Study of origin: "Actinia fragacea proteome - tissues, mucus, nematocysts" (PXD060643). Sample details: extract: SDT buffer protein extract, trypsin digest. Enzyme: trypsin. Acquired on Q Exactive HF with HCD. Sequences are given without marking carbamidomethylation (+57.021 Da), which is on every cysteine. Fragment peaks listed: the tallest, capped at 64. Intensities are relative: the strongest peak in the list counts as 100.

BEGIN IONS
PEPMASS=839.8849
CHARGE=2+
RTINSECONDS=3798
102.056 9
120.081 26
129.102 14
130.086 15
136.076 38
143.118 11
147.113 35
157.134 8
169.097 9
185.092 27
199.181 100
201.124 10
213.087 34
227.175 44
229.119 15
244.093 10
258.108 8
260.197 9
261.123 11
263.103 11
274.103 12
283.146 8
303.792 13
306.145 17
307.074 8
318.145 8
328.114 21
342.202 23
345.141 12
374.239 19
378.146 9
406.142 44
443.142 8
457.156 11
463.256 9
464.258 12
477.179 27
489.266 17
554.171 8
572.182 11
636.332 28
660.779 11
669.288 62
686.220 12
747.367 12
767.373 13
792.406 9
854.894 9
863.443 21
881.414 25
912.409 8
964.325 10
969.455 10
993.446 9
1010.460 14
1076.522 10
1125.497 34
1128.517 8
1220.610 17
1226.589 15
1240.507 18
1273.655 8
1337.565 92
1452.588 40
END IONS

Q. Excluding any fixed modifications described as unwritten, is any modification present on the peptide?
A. No reportable modification.

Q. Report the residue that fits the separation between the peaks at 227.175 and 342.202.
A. Peak-to-peak difference 115.027; matches aspartate (D), residue mass 115.027.

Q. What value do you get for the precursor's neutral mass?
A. The value is 1677.755 Da, the product of (m/z − 1.00728) and 2.

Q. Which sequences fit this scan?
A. LLDPDDENMFDNLK (high)

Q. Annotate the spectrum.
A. 147.113 y1; 260.197 y2; 374.239 y3; 489.266 y4; 636.332 y5; 767.373 y6; 881.414 y7; 1010.460 y8; 1125.497 y9; 1240.507 y10; 1337.565 y11; 669.288 y11++; 1452.588 y12; 227.175 b2; 342.202 b3; 129.102 y1-H2O; 130.086 y1-NH3; 993.446 y8-NH3; 660.779 y11-NH3++; 199.181 a2; 185.092 internal DP-CO; 201.124 internal LD-CO; 213.087 internal DP; 229.119 internal LD; 244.093 internal EN; 263.103 internal FD; 328.114 internal DPD; 443.142 internal DPDD; 457.156 internal PDDE; 102.056 Imm-E; 120.081 Imm-F

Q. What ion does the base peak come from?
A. Identity of m/z 199.181: a2 - the first 2 residues (LL), charge 1+, minus CO.

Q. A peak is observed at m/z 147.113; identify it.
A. The peak at m/z 147.113 comes from y1, that is, the last residue (K), charge 1+.